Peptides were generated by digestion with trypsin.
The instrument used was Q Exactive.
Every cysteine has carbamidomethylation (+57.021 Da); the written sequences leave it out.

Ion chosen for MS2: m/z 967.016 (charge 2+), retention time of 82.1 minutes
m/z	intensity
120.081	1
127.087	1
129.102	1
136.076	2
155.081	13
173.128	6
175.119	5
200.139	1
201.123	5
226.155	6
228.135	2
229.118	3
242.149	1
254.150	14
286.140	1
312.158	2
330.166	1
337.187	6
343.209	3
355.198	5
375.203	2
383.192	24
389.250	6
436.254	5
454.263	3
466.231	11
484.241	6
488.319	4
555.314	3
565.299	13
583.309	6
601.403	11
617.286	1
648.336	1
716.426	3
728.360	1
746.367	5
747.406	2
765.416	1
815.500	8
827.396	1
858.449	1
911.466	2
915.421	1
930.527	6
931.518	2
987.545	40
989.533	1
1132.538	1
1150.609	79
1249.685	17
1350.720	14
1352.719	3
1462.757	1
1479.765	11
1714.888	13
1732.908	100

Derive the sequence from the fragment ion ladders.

The precursor is at m/z 967.016, its charge is 2+, and its neutral mass is 1932.017 Da.

The y ions, taken from the C-terminus, build up from water plus a proton (19.018):
y1 175.119: +156.101 = R
y3 389.250: +214.131 = tentatively L/I + T, order unknown
y4 488.319: +99.069 = V
y5 601.403: +113.084 = L/I
y6 716.426: +115.023 = D
y7 815.500: +99.074 = V
y8 930.527: +115.027 = D
y9 987.545: +57.018 = G
y10 1150.609: +163.064 = Y
y11 1249.685: +99.076 = V
y12 1350.720: +101.035 = T
y13 1479.765: +129.045 = E
y? 1732.908: +253.143 = tentatively P + R, order unknown
Interval from the last y ion to the full peptide (MH+): 200.12 = tentatively L/I + S, or T + V, order unknown

Here is the b series, read from the N-terminus and starting from a proton (1.007):
b2 201.123: +200.116 = tentatively L/I + S, or T + V, order unknown
b4 355.198: +154.075 = tentatively G + P, order unknown
b5 454.263: +99.065 = V
b6 583.309: +129.046 = E

The steps fix [200.116 Da][154.075 Da]VETVYGDVDLV[214.131 Da]R, where a mass stands for residues that they leave open. Read L as L or I.

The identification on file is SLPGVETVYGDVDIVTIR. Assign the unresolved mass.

200.116 Da is SL, whose residues add up to 200.116.
154.075 Da is PG, whose residues add up to 154.074.
214.131 Da is TI, whose residues add up to 214.132.
The peptide's calculated mass is 1932.020 Da.

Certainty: almost certain, 99%
Peak annotations:
127.087	PG-CO internal
136.076	immonium Y
155.081	PG internal
173.128	a2
175.119	y1
201.123	b2
229.118	VE internal
254.150	PGV internal
286.140	GVE internal
312.158	VET-H2O internal
330.166	VET internal
337.187	b4-H2O
355.198	b4
383.192	PGVE internal
389.250	y3
436.254	b5-H2O
454.263	b5
484.241	PGVET internal
488.319	y4
555.314	a6
565.299	b6-H2O
583.309	b6
601.403	y5
716.426	y6
765.416	b8-H2O
815.500	y7
858.449	y16-NH3 2+
930.527	y8
987.545	y9
1150.609	y10
1249.685	y11
1350.720	y12
1462.757	y13-NH3
1479.765	y13
1714.888	y16-H2O
1732.908	y16